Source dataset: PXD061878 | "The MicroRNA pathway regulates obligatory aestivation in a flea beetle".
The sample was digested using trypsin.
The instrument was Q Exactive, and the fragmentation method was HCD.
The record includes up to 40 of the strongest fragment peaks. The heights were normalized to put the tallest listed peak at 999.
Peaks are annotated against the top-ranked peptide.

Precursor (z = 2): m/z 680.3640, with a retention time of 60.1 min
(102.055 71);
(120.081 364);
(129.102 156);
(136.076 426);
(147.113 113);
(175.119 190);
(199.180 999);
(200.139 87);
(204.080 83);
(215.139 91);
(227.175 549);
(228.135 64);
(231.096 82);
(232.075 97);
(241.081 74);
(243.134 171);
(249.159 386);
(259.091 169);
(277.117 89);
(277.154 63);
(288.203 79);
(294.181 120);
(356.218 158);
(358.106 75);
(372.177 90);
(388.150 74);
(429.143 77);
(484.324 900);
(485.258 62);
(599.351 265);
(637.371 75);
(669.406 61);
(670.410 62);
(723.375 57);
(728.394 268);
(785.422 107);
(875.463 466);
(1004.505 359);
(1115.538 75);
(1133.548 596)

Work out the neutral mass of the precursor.
By the relation M = (m/z − 1.00728) × 2, M is 1358.713 Da.

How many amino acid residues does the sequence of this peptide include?
It has 11 residues.

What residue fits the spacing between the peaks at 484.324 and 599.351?
The gap comes to 115.027. The residue that fits is aspartate (D), residue mass 115.027.

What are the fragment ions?
102.06 imm. E; 120.08 imm. F; 175.12 y1+; 199.18 a2+; 215.14 int LE-CO; 227.18 b2+; 231.10 int EE-CO; 241.08 int EE-H2O; 243.13 int LE; 259.09 int EE; 277.12 int EF; 288.20 y2+; 356.22 b3+; 372.18 int LEE; 484.32 y4+; 485.26 b4+; 599.35 y5+; 728.39 y6+; 875.46 y7+; 1004.51 y8+; 1115.54 y9-H2O+; 1133.55 y9+

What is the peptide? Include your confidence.
LLEEFEDPVLR
Probability correct: 99%

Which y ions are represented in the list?
y1, y2, y4, y5, y6, y7, y8 and y9.